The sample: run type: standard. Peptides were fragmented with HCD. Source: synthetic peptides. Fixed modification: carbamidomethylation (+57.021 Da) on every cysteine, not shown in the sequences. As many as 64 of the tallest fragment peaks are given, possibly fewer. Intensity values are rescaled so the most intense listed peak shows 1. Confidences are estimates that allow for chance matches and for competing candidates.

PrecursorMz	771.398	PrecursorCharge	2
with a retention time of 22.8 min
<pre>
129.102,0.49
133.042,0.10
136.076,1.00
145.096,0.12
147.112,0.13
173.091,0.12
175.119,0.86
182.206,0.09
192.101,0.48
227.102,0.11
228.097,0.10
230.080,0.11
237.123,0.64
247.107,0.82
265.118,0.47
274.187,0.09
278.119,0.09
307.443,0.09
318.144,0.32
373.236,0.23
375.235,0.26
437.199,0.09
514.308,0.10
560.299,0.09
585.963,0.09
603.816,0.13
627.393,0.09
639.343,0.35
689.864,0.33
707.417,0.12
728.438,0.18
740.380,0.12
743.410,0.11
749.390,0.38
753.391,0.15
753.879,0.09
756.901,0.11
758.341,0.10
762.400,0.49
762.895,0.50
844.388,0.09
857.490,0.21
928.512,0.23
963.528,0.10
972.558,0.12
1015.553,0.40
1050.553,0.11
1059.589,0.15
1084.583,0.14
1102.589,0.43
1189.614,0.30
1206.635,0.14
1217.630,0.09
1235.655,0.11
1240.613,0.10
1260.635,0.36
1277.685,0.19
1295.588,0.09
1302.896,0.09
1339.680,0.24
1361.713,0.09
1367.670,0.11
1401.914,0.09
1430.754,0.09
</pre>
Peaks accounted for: y1 at 175.12, y2 at 274.19, y3 at 375.24, y10²⁺ at 560.30, y11 at 1206.64, y11²⁺ at 603.82, y12 at 1277.69, y12²⁺ at 639.34, y13²⁺ at 689.86, b2 at 265.12, b13 at 1367.67, y4-NH3 at 514.31, y5-NH3 at 627.39, y6-NH3 at 728.44, y7-NH3 at 857.49, y8-NH3 at 928.51, y9-NH3 at 1015.55, y10-NH3 at 1102.59, y11-NH3 at 1189.61, y12-NH3 at 1260.64, y13-NH3 at 1361.71, b2-H2O at 247.11, b3-H2O at 318.14, a2 at 237.12, a13 at 1339.68, p-H2O²⁺ at 762.40, p-NH3²⁺ at 762.90, int(TA-CO) at 145.10, int(TA) at 173.09, Y immonium at 136.08
Assignment: YTASSSAETLRTVR
Confidence: 99%
Competing matches: none in contention
Modified residues: none | Precursor neutral mass: 1540.781 Da | Order taken from the database: S5-R11